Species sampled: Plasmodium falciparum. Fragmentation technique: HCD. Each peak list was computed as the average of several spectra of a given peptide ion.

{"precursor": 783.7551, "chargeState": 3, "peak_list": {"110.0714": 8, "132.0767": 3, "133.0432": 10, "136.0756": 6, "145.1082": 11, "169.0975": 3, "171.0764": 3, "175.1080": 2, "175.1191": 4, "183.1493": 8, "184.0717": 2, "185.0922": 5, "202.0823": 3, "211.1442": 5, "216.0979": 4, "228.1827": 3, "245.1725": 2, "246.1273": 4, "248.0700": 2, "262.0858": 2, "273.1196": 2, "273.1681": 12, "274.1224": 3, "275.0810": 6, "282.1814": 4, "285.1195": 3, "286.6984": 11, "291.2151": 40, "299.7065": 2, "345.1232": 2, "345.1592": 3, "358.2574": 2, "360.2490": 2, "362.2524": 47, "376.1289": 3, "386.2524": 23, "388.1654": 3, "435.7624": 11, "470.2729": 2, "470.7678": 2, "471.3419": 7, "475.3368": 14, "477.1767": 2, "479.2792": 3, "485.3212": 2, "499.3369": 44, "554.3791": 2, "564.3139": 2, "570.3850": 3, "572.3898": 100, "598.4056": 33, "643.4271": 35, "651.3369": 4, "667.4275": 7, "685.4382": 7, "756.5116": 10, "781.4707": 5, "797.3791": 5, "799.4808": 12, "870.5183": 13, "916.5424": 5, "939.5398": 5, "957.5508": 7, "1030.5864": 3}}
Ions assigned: y1 291.2151, y2 362.2524, y3 475.3368, y4 572.3898, y4++ 286.6984, y5 643.4271, y6 756.5116, y7 916.5424, y8 1030.5864, b1 273.1681, b2 386.2524, b3 499.3369, b4 598.4056, b5 685.4382, b6 799.4808, b7 870.5183, b8 957.5508, y4-H2O 554.3791, b5-H2O 667.4275, b6-H2O 781.4707, b8-H2O 939.5398, a1 245.1725, a2 358.2574, a3 471.3419, int(AP) 169.0975, int(PL-CO) 183.1493, int(SN-H2O) 184.0717, int(SN) 202.0823, int(PL) 211.1442, int(TN) 216.0979, int(C[Carbamidomethyl]L-CO) 246.1273, int(SC[Carbamidomethyl]) 248.0700, int(C[Carbamidomethyl]T) 262.0858, int(SNA) 273.1196, int(C[Carbamidomethyl]L) 274.1224, int(NC[Carbamidomethyl]) 275.0810, int(LAP) 282.1814, int(C[Carbamidomethyl]LA) 345.1592, int(TNC[Carbamidomethyl]) 376.1289, int(NC[Carbamidomethyl]L) 388.1654, int(C[Carbamidomethyl]TTN) 477.1767, imm. C(cam) 133.0432, intact tag 145.1082
Proposed sequence: [iTRAQ4plex]-QLIVSNASC[Carbamidomethyl]TTNC[Carbamidomethyl]LAPLAK[iTRAQ4plex]
Estimated confidence: very high, 99%
Mods: an iTRAQ 4-plex tag on the N-terminus, carbamidomethylation on C9, carbamidomethylation on C13 and an iTRAQ 4-plex tag on K19; Intensity explained: 87%; Bond coverage: 16 of 18; Order taken from the database: C9-T11